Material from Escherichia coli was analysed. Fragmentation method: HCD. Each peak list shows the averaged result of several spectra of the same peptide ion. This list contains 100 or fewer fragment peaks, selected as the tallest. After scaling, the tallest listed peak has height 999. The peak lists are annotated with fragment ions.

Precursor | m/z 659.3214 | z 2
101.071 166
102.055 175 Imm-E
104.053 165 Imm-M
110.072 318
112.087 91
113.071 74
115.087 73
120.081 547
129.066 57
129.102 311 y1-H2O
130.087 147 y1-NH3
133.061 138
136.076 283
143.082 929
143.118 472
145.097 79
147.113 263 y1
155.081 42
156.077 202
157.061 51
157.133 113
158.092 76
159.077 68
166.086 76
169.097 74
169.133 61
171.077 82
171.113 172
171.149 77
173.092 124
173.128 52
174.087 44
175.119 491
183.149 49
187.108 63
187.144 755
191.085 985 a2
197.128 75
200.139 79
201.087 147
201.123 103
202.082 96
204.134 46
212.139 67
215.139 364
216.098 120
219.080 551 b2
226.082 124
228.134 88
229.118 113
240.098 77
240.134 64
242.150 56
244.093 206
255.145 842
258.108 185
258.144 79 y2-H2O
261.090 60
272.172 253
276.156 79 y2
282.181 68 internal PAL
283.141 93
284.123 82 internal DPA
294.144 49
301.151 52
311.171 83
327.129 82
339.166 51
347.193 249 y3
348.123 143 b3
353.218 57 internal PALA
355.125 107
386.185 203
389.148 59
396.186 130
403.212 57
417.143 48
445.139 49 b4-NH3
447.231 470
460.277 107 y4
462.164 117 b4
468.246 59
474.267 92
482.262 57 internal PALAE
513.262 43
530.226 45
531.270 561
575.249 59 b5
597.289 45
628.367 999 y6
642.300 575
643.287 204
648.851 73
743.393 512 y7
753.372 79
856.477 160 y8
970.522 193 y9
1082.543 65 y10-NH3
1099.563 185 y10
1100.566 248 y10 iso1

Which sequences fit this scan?
SMENIDPALAEK (very high)

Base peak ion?
m/z: 628.367 | Ion: y6 | Description: the last 6 residues (PALAEK), charge 1+